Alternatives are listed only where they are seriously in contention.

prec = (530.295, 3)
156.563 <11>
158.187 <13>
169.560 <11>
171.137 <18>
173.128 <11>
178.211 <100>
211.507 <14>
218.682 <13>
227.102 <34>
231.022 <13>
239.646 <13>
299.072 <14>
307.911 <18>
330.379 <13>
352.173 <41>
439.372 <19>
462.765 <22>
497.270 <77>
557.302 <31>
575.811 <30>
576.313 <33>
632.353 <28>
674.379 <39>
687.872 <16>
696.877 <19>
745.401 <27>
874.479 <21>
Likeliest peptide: VPELPEHIASELVR (fairly confident)
PTMs: none
Cleavages seen: 6 of 13
Protein's organism: Mycolicibacterium smegmatis
Assignments:
y8++	462.765
y13+++	497.270
y10++	575.811
y10++ isotope	576.313
y11++	632.353
y6+	674.379
y12-H2O++	687.872
y12++	696.877
y13++	745.401

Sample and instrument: The material is from Mycolicibacterium smegmatis. Experimental condition: material: cells; genotype: wild type (untagged); time: stationary phase (24 h); medium: Middlebrook 7H9 with 0.2% glycerol and 0.05% Tween 80; extract: anti-FLAG immunoprecipitation eluate. Digest: trypsin. Mass spectrometer Orbitrap Fusion Lumos, fragmentation HCD.